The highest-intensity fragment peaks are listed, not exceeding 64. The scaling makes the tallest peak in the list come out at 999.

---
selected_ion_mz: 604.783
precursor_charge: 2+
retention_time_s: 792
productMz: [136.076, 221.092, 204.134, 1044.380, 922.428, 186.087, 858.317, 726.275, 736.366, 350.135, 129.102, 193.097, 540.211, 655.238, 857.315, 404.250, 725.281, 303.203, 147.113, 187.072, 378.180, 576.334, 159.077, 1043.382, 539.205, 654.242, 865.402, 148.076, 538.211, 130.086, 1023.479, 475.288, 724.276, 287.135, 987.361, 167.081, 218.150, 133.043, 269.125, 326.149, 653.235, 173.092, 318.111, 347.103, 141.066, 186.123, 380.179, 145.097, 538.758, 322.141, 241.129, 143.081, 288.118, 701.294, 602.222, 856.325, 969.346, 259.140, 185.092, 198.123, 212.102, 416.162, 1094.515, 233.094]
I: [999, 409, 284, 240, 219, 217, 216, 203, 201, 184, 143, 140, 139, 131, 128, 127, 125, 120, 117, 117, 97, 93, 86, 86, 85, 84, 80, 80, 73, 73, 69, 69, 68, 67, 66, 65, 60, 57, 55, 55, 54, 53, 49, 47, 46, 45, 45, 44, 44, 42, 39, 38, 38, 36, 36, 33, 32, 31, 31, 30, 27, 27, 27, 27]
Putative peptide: (carb)-AATGEC(cam)TATVGK (0.85)
Chemical formula: C47H81N15O20S | Monoisotopic mass: 1207.5503 Da | Backbone bonds with an ion: 11 of 11 | Organism: Homo sapiens | Precursor neutral mass: 1207.551 Da | Order not fixed by the main ion series: none
Peak labels: y1 +K = 147.113, y2 +G = 204.134, y3 +V = 303.203, y4 +T = 404.250, y5 +A = 475.288, y6 +T = 576.334, y7 +C(cam) = 736.366, y8 +E = 865.402, y9 +G = 922.428, y10 +T = 1023.479, y11 +A = 1094.515, b2 +(carb)-AA = 186.087, b3 +T = 287.135, y1-H2O = 129.102, y1-NH3 = 130.086, y2-H2O = 186.123, y11-H2O²⁺ = 538.758, b3-H2O = 269.125, b4-H2O = 326.149, a3 = 259.140, int. TGE = 288.118, int. GEC(cam) = 347.103, immonium C(cam) = 133.043

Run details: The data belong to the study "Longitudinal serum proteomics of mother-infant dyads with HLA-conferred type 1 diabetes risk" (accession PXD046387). Species sampled: Homo sapiens. Recorded for this sample: material: serum; clinical group: HLA-conferred type 1 diabetes risk; time: time of delivery. Protease: trypsin. These are HCD spectra acquired on Q Exactive HF.